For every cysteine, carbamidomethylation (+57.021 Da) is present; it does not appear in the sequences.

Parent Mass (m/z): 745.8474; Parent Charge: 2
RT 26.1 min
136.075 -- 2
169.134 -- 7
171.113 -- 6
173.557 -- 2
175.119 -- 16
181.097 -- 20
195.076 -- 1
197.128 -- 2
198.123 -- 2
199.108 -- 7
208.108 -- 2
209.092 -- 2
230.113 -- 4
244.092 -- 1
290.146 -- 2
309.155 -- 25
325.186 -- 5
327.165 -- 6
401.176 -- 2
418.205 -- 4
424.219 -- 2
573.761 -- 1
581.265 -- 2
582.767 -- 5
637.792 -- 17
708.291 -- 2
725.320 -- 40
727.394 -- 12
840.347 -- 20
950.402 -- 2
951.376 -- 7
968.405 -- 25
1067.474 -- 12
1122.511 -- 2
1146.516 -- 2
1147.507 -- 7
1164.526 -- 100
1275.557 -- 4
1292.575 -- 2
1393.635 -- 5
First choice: PTQPVQDSGYQDR (confidence 99%)
Modifications: none; Molecular formula: C62H95N19O24; Intensity explained: 94%; Cleavages seen: 11 of 12; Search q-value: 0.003; Precursor neutral mass: 1489.680 Da
Annotation: imm(Y) 136.075, int(PV-CO) 169.134, a2 171.113, y1 175.119, b2-H2O 181.097, int(PV) 197.128, b2 199.108, int(TQ) 230.113, int(QD) 244.092, y2 290.146, b3-H2O 309.155, int(QPV) 325.186, b3 327.165, y3-NH3 401.176, y3 418.205, b4 424.219, y10-H2O²⁺ 573.761, y4 581.265, y10²⁺ 582.767, y11-H2O²⁺ 637.792, y6-NH3 708.291, y6 725.320, y7 840.347, y8-H2O 950.402, y8-NH3 951.376, y8 968.405, y9 1067.474, y10-H2O 1146.516, y10-NH3 1147.507, y10 1164.526, y11-NH3 1275.557, y11 1292.575, y12 1393.635

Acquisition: The proteins underwent trypsin digestion. The measurements were made on Orbitrap Fusion.